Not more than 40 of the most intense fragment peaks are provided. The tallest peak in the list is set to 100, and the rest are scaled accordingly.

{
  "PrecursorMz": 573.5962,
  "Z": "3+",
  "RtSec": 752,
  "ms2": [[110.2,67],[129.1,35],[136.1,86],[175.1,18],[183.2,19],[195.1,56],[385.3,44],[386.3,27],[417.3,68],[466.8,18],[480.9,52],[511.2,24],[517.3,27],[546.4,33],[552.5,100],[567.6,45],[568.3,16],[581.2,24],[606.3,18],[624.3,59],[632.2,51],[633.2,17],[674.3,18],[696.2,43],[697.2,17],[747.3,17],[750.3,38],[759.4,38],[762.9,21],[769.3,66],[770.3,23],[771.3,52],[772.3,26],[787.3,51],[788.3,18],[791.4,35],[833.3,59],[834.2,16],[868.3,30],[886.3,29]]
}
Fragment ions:
mz,ion
175.1,y1
581.2,y4
696.2,y5
833.3,y6
417.3,y6^2
466.8,y7^2
762.9,y13^2
791.4,y14^2
195.1,b2
511.2,b6
624.3,b7
787.3,b8
886.3,b9
606.3,b7-H2O
385.3,b8-H2O^2
567.6,precursor-H2O^3
136.1,Y immonium
697.2,y5+i
788.3,b8+i
834.2,y6+i
Call: HGTGTGLYVHDMM(ox)QR, probability 55% or HGTGTGLYVHDM(ox)MQR, probability 45%
The doubt is over which residue is modified.
Organism: Drosophila melanogaster; Neutral mass: 1717.767 Da

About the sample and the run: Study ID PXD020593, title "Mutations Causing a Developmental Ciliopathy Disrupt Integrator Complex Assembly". Organisms in this study: Drosophila melanogaster and Homo sapiens. Nuclear extracts, anti-FLAG agarose immunoprecipitation, S-Trap digestion with trypsin; nanoLC-MS/MS on C18 PepMap column, Orbitrap Fusion, positive mode top-speed DDA with ion-trap CID MS/MS, label free. The sample: strain: S2. Digested with trypsin. The mass spectrometer was Orbitrap Fusion. MS2 resolution: low (0.5 m/z tolerance).